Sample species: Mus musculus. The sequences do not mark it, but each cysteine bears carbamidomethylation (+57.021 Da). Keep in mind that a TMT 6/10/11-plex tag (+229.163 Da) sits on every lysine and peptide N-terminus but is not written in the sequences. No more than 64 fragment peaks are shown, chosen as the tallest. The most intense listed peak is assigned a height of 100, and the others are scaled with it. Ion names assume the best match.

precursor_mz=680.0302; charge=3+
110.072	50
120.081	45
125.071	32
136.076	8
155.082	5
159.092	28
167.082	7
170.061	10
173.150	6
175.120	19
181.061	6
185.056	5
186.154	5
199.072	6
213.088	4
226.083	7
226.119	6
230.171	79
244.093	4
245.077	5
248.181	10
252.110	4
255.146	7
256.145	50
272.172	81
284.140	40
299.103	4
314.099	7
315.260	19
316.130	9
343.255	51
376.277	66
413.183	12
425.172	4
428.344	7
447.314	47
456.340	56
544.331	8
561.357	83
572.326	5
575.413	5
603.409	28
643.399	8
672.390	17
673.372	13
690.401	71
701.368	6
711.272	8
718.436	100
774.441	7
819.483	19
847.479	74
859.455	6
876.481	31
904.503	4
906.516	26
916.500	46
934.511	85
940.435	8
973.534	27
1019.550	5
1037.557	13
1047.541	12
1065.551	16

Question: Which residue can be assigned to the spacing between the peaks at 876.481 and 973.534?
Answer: That is a gap of 97.053, so it matches proline (P) (residue mass 97.053).

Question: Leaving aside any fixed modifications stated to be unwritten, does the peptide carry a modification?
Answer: Yes, the peptide is modified: deamidation on N4.

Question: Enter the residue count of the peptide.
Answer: The peptide is 13 residues long.

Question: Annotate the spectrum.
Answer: 718.436 -> b4, 934.511 -> b6, 561.357 -> y3, 230.171 -> intact tag, 847.479 -> b5, 690.401 -> y4, 376.277 -> y1, 456.340 -> b2, 343.255 -> b1, 256.145 -> PW-CO internal, 447.314 -> y2, 916.500 -> b6-H2O, 120.081 -> imm. F, 284.140 -> PW internal, 876.481 -> y5, 603.409 -> b3, 159.092 -> imm. W, 973.534 -> y6, 906.516 -> a6, 315.260 -> a1, 819.483 -> a5, 672.390 -> y4-H2O, 1065.551 -> b7, 1037.557 -> a7, 673.372 -> y4-NH3, 413.183 -> PWE internal, 1047.541 -> b7-H2O, 316.130 -> WE internal, 544.331 -> y3-NH3, 428.344 -> a2, 226.083 -> EN-H2O internal, 859.455 -> y5-NH3, 245.077 -> N(+0.98)E internal, 1019.550 -> precursor^2, 575.413 -> a3, 244.093 -> EN internal

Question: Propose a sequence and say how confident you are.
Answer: LLFN(+0.98)ESMPWENAK - firm, 99%

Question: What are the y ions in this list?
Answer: y1, y2, y3, y4, y5 and y6.

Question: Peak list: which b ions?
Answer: b1, b2, b3, b4, b5, b6 and b7.

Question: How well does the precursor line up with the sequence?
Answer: The deviation from the calculated m/z of 680.0288 is +2.0 ppm.

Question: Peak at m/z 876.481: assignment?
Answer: m/z: 876.481 | Ion: y5 | Description: the last 5 residues (WENAK), charge 1+